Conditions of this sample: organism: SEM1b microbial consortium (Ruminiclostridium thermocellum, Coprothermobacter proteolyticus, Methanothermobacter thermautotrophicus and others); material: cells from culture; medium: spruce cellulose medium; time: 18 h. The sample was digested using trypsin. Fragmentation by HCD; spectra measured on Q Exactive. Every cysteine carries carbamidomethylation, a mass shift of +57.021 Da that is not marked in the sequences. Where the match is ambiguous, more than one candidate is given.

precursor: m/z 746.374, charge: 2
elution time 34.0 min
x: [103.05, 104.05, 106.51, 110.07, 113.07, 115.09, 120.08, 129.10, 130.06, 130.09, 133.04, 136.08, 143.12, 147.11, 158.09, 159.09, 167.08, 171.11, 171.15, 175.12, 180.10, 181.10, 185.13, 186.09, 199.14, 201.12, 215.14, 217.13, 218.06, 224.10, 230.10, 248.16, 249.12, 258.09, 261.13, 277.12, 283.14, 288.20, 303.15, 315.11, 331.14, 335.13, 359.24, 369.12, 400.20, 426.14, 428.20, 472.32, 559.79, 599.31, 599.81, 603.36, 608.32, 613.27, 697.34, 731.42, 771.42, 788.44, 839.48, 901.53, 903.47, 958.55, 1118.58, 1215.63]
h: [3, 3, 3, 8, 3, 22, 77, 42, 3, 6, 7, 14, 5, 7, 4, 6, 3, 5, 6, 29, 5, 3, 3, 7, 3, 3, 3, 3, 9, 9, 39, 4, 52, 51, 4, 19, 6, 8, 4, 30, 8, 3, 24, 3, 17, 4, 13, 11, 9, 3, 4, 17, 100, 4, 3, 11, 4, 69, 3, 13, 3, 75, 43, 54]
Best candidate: FEPCGLGQMIALR
Confidence: firm, 99%
Also possible: none close
PTMs: only the fixed ones; Molecular formula: C65H106N18O18S2; Explained intensity: 78%; Cleavages seen: 11 of 12; Protein match: Glycogen synthase (glgA, B5YA13); Protein positions: 368-380; Organism: Coprothermobacter proteolyticus
Labelled peaks:
mz,ion
175.12,y1 +R
288.20,y2 +L
359.24,y3 +A
472.32,y4 +I
603.36,y5 +M
731.42,y6 +Q
788.44,y7 +G
901.53,y8 +L
958.55,y9 +G
1118.58,y10 +C
559.79,y10^2
1215.63,y11 +P
608.32,y11^2
277.12,b2 +FE
158.09,y1-NH3
771.42,y7-NH3
599.81,y11-NH3^2
249.12,a2
143.12,int GL-CO
171.11,int GL
185.13,int IA
218.06,int CG
230.10,int PC-CO
258.09,int PC
315.11,int PCG
331.14,int CGL
428.20,int PCGL
613.27,int PCGLGQ
104.05,imm. M
120.08,imm. F
133.04,imm. C(cam)